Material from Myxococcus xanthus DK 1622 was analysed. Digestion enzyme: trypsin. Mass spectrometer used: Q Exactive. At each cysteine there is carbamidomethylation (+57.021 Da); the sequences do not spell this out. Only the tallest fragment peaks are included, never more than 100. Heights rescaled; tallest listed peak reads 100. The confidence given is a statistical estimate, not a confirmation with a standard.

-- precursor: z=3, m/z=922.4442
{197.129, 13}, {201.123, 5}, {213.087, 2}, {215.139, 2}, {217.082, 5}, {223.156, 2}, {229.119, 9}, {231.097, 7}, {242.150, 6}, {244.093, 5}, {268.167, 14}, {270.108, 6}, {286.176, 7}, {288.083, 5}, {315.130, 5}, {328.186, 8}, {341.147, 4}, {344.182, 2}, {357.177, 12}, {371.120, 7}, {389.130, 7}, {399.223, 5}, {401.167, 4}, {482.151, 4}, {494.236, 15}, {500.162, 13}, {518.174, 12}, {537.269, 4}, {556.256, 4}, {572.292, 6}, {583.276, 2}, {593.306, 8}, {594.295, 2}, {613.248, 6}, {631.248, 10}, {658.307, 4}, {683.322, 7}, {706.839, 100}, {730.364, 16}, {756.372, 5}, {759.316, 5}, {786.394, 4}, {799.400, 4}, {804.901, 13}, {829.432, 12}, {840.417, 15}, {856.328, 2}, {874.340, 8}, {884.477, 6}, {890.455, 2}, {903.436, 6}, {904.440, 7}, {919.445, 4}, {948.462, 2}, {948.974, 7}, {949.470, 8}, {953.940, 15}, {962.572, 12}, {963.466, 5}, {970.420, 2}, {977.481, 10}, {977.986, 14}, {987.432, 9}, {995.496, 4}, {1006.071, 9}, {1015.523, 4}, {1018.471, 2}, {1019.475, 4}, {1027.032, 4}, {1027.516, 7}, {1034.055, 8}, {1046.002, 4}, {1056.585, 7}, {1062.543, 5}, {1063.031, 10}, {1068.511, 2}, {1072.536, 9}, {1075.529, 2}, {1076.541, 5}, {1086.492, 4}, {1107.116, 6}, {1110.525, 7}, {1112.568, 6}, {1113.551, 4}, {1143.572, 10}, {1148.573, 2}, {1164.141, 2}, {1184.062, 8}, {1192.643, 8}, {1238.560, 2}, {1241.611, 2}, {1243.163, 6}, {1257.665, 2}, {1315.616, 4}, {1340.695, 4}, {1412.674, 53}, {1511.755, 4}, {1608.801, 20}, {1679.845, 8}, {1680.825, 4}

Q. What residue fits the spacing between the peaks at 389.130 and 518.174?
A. The gap amounts to 129.044; the matching residue is glutamate (E) at residue mass 129.043.

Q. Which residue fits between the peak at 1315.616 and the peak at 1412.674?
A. gap=97.058; residue=proline (P); residue mass=97.053

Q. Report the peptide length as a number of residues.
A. 26 amino acid residues.

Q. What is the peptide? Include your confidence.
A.
* DGDTELQDLVAPVPGDAGWVHVGFDR | 99%

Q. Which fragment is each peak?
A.
y4 494.236
y5 593.306
y6 730.364
y7 829.432
y8 1015.523
y9 1072.536
y10 1143.572
y10^2 572.292
y12 1315.616
y12^2 658.307
y13 1412.674
y13^2 706.839
y14 1511.755
y14^2 756.372
y15 1608.801
y15^2 804.901
y16 1679.845
y16^2 840.417
b3 288.083
b4 389.130
b5 518.174
b6 631.248
b7 759.316
b8 874.340
b9 987.432
b10 1086.492
y6-NH3^2 357.177
y19-NH3^2 995.496
b4-H2O 371.120
b5-H2O 500.162
b6-H2O 613.248
b8-H2O 856.328
int. PV 197.129
int. DL-CO 201.123
int. TE-H2O 213.087
int. DT 217.082
int. DL 229.119
int. TE 231.097
int. LQ 242.150
int. QD 244.093
int. VAP 268.167
int. PGD 270.108
int. DLV 328.186
int. PGDA 341.147
int. TEL 344.182
int. DLVA 399.223
int. PVPGDA 537.269

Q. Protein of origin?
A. Methyl accepting chemotaxis protein (MXAN_3668, Q1D668), residues 121 to 146.

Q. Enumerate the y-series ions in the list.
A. y4, y5, y6, y7, y8, y9, y10, y12, y13, y14, y15 and y16.

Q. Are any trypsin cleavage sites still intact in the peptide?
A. There are none.